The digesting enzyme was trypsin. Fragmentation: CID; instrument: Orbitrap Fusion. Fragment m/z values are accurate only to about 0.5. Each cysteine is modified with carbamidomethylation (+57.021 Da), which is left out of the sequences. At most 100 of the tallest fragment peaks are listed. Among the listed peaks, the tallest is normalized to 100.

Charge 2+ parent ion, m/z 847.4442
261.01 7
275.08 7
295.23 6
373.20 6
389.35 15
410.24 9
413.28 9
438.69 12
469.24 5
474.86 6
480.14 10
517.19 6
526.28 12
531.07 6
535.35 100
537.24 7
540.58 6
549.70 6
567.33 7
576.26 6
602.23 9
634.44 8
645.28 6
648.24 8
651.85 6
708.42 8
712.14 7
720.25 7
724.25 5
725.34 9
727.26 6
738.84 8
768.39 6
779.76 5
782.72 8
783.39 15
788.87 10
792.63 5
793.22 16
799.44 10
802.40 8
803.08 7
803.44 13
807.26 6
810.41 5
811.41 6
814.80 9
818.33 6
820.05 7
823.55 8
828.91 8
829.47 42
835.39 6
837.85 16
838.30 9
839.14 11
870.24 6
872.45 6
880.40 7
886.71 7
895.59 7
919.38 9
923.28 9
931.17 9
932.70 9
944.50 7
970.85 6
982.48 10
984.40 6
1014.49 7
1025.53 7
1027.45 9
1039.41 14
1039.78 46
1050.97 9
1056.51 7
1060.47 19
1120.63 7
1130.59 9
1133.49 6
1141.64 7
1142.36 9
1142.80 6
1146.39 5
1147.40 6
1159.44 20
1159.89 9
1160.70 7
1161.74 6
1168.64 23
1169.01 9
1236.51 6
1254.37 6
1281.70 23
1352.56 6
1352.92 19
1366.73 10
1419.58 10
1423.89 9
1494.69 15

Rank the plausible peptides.
AQAAALEGSNFVPYKK (confidence 99%)

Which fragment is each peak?
275.08 = y2 +KK, 535.35 = y4 +PY, 634.44 = y5 +V, 982.48 = y8 +SNF, 1039.78 = y9 +G, 1168.64 = y10 +E, 1281.70 = y11 +L, 1352.92 = y12 +A, 1423.89 = y13 +A, 1494.69 = y14 +A, 413.28 = b5, 526.28 = b6 +L, 799.44 = b9 +EGS, 1060.47 = b11 +NF, 1159.44 = b12 +V, 1419.58 = b14 +PY, 1141.64 = b12-H2O, 838.30 = p-H2O(2+)

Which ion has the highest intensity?
It is y4 at m/z 535.35: the last 4 residues (PYKK), charge 1+.

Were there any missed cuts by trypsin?
1, on the C-terminal side of K15.